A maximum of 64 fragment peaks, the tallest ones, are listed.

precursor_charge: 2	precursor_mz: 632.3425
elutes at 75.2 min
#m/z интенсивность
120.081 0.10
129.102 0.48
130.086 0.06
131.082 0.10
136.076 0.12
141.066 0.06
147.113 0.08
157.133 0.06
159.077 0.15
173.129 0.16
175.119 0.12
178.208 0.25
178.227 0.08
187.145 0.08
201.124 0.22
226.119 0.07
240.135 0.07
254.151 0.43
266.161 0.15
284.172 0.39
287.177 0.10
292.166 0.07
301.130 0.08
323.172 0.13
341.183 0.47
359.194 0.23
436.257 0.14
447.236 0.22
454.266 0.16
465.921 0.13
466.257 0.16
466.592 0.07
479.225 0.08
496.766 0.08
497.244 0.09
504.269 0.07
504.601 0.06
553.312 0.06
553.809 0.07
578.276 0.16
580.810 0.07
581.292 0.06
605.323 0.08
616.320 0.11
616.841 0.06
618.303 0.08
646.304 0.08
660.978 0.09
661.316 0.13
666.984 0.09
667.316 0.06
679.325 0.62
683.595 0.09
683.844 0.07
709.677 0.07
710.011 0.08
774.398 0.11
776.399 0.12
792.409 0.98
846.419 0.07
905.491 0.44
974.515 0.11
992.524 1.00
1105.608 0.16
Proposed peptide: GTISILTMYHK
Est. probability: 99%
Mods: none; Chemical formula: C57H94N14O16S; Cleavages seen: 9 of 10; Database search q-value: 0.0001; Protein match: Complement C3 (LOC714514, A0A5F7ZKP5); Position in protein: 1427-1437; Species: Macaca mulatta; Neutral mass: 1262.670 Da
Fragment assignments:
147.113	y1
284.172	y2
447.236	y3
578.276	y4
679.325	y5
792.409	y6
905.491	y7
992.524	y8
496.766	y8^2
1105.608	y9
553.312	y9^2
159.077	b2
359.194	b4
129.102	y1-H2O
130.086	y1-NH3
266.161	y2-H2O
661.316	y5-H2O
774.398	y6-H2O
974.515	y8-H2O
141.066	b2-H2O
254.151	b3-H2O
341.183	b4-H2O
454.266	b5-H2O
131.082	a2
173.129	int(IS-CO)
201.124	int(IS)
301.130	int(YH)
136.076	imm(Y)
553.809	y9^2 M+1

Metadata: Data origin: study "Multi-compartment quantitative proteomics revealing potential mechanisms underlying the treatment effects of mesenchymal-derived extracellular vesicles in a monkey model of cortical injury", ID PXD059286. Sample species: Macaca mulatta. The sample: material: depleted plasma; health: cortical injury of primary motor cortex; time: 14 days after injury (before second infusion). Digested with trypsin. Which instrument and fragmentation? Orbitrap Fusion Lumos and HCD.